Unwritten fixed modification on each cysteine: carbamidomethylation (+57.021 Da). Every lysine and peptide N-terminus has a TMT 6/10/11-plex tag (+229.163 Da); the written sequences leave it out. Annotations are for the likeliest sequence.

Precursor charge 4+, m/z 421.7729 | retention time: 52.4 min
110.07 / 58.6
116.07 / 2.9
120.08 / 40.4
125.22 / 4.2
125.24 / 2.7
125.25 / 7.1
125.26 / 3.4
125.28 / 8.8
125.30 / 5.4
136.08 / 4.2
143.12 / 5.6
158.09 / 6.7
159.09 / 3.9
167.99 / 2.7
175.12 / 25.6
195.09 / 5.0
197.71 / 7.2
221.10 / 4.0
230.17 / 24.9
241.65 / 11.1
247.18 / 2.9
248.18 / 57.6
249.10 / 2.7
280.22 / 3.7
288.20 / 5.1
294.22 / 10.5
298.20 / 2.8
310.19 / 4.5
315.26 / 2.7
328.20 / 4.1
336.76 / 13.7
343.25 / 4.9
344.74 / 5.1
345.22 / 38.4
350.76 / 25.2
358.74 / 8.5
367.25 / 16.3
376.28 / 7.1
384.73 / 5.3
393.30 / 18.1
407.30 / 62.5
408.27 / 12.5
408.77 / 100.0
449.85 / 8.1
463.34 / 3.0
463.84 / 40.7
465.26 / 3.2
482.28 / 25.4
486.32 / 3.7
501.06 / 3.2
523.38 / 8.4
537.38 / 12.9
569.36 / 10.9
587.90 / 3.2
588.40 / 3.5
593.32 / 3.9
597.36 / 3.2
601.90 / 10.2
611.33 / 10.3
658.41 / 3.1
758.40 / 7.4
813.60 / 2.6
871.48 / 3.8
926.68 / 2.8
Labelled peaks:
175.12 → y1 +R
288.20 → y2 +I
345.22 → y3 +G
482.28 → y4 +H
241.65 → y4²⁺
611.33 → y5 +E
758.40 → y6 +F
871.48 → y7 +L
294.22 → b1²⁺ +K
350.76 → b2²⁺ +L
813.60 → b3 +L
407.30 → b3²⁺
926.68 → b4 +L
463.84 → b4²⁺
537.38 → b5²⁺ +F
601.90 → b6²⁺ +E
158.09 → y1-NH3
328.20 → y3-NH3
465.26 → y4-NH3
593.32 → y5-H2O
195.09 → internal HG
110.07 → immonium H
120.08 → immonium F
230.17 → whole tag
Candidate: KLLLFEHGIR
How sure: 99%
Calculated mass: 1683.0601 Da | Share of listed intensity explained: 54% | Bond coverage: 9 of 9 | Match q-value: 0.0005 | Observed mass: 1683.062 Da | Order not shown by the fragments: none

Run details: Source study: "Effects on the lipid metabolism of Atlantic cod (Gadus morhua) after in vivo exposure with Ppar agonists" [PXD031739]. Origin (species): Gadus morhua. Juvenile male Atlantic cod were injected with the Ppar agonists WY-14,643 or GW501516 at low and high dose, or with solvent control. Liver proteomics with TMT 10-plex labelling was used to study effects on lipid metabolism. The proteins had been digested by trypsin. Mass spectrometer: Q Exactive. Fragmentation method: HCD.